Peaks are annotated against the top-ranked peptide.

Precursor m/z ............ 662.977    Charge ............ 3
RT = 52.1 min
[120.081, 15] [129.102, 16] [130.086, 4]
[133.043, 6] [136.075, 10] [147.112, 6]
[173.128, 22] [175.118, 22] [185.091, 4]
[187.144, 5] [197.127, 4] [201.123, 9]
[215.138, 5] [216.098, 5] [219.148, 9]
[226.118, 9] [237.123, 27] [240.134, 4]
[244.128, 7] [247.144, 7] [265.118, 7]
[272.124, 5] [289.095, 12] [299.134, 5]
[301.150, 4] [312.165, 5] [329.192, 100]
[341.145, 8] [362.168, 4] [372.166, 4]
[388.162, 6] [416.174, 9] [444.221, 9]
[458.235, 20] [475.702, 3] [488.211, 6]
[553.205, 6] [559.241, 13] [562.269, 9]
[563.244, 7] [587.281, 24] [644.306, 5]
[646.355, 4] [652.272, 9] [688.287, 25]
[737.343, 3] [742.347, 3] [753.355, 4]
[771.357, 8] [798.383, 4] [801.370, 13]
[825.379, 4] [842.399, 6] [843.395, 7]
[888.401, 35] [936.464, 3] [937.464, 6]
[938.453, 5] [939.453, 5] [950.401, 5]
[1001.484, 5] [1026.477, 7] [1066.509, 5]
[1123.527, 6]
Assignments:
y1 175.118
y3(2+) 226.118
b3 444.221
b4 559.241
b6 753.355
Imm-F 120.081
Rank 1: KWEN[Deamidated]PPPSNAGLEDFER
Est. probability: 0.40
Measured neutral mass: 1985.909 Da

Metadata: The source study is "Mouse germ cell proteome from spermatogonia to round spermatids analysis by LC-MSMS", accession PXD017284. Taxonomy: Mus musculus. Sample details: material: male germ cells; time: round spermatids; fraction: fraction 1. For digestion, trypsin was used. Instrument: Q Exactive HF, HCD.